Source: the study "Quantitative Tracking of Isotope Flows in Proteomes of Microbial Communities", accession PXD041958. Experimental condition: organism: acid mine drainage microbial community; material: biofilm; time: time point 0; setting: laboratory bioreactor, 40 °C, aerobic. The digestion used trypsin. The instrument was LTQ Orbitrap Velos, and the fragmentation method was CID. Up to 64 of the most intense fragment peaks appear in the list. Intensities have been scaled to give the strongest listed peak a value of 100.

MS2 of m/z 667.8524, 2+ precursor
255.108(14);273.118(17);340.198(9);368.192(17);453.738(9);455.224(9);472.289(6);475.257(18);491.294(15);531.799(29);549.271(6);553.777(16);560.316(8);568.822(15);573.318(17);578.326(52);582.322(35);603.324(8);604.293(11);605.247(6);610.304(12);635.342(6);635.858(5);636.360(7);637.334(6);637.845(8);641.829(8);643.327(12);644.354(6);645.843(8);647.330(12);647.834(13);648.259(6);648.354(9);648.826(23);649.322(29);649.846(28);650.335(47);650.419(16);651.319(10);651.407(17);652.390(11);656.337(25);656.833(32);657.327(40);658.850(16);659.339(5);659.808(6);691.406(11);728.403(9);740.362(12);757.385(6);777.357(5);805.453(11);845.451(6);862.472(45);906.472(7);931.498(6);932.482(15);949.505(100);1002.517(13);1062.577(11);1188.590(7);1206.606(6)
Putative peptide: GNTISGNISSTRK
Match confidence: 99%
Also possible: none found
Mods: none
Molecular formula: C53H95N19O21
Matched intensity: 47%
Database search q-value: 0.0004
Precursor neutral mass: 1333.690 Da
Residues whose order the peaks leave open: G1-N2, S10-R12
Interpreted peaks: 255.108 = b3-18, 273.118 = b3, 368.192 = b4-18, 455.224 = b5-18, 475.257 = y9^2, 491.294 = y4, 531.799 = y10^2, 560.316 = y5-18, 573.318 = y11-18^2, 578.326 = y5, 582.322 = y11^2, 658.850 = p-18^2, 659.339 = p-17^2, 691.406 = y6, 740.362 = b8-17, 757.385 = b8, 805.453 = y7, 845.451 = y8-17, 862.472 = y8, 931.498 = y9-18, 932.482 = y9-17, 949.505 = y9, 1188.590 = b12